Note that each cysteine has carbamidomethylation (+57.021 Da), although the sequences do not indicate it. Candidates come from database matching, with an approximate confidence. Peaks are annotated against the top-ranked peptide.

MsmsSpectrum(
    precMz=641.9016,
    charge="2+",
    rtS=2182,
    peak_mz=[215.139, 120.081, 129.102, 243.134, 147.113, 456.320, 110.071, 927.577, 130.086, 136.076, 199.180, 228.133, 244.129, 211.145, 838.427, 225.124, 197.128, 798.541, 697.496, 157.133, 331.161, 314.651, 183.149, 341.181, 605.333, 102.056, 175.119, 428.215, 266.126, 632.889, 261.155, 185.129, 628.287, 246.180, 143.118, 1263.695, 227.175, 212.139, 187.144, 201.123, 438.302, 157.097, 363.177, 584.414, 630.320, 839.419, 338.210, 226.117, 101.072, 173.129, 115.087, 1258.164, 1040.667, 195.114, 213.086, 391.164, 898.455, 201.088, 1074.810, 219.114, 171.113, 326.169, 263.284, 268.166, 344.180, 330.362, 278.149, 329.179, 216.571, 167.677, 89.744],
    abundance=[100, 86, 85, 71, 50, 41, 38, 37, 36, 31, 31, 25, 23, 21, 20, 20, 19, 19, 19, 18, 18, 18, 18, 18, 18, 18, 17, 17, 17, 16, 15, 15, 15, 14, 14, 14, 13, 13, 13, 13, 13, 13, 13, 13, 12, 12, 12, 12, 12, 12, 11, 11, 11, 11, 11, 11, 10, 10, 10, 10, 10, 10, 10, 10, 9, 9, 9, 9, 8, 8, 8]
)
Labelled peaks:
ion	m/z
y1 +K	147.113
y2 +V	246.180
y4 +PL	456.320
y5 +K	584.414
y6 +L	697.496
y7 +T	798.541
y8 +E	927.577
y9 +I	1040.667
b2 +EL	243.134
y1-H2O	129.102
y1-NH3	130.086
b2-H2O	225.124
b3-H2O	338.210
a1	102.056
a2	215.139
precursor-H2O++	632.889
internal-IET-H2O	326.169
internal-IET	344.180
Suggested sequence: ELIETLKPLVK
Match confidence: 0.99
Mods: none
Chemical formula: C60H107N13O17
Calculated mass: 1281.7908 Da
Intensity explained: 41%
From protein: Triosephosphate isomerase (tpiA, E6MEK9)
Organism: Pseudoramibacter alactolyticus

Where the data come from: Organisms in this study: Anaerostipes caccae and Pseudoramibacter alactolyticus. Conditions of this sample: material: cells; time: mid-exponential phase. The protease used was trypsin. The spectra come from Q Exactive, and fragmentation was by HCD.